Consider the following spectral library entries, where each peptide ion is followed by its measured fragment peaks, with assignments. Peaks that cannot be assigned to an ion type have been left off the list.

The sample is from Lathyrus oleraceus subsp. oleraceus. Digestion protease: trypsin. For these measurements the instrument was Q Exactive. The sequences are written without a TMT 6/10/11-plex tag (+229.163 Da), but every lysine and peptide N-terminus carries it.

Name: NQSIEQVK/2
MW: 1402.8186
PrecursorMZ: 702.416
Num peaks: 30
230.170 100 cleaved tag
316.218 15 a1
344.213 34 b1
376.276 45 y1
444.277 17 a2
472.272 23 b2
475.345 13 y2
531.311 13 a3
541.293 7 b3-18
542.276 3 b3-17
559.303 44 b3
585.392 3 y3-18
586.377 7 y3-17
603.403 19 y3
644.392 16 a4
654.376 6 b4-18
672.386 17 b4
714.433 6 y4-18
732.444 17 y4
773.437 7 a5
784.400 3 b5-17
801.430 34 b5
845.528 6 y5
901.491 8 a6
912.463 11 b6-17
929.489 34 b6
932.562 12 y6
1028.556 7 b7
1060.620 5 y7
1403.825 78 parent
ID confidence: near certain, 99%

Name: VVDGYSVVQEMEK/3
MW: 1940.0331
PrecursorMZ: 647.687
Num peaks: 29
136.076 27 immonium Y
228.134 9 internal VQ
230.170 100 cleaved tag
240.098 5 internal QE-18
251.103 5 internal YS
258.108 6 internal QE
301.244 12 a1
329.239 22 b1
376.276 65 y1
389.146 5 internal QEM
428.307 17 b2
487.309 9 y2-18
505.318 36 y2
543.334 51 b3
600.355 42 b4
636.357 31 y3
735.427 23 a5
747.394 7 y4-18
763.419 39 b5
765.401 17 y4
822.454 11 a6
832.440 81 b6-18
850.451 66 b6
875.451 7 y5-18
876.437 6 y5-17
893.463 18 y5
921.522 9 a7
931.509 14 b7-18
949.520 17 b7
ID confidence: near certain, 99%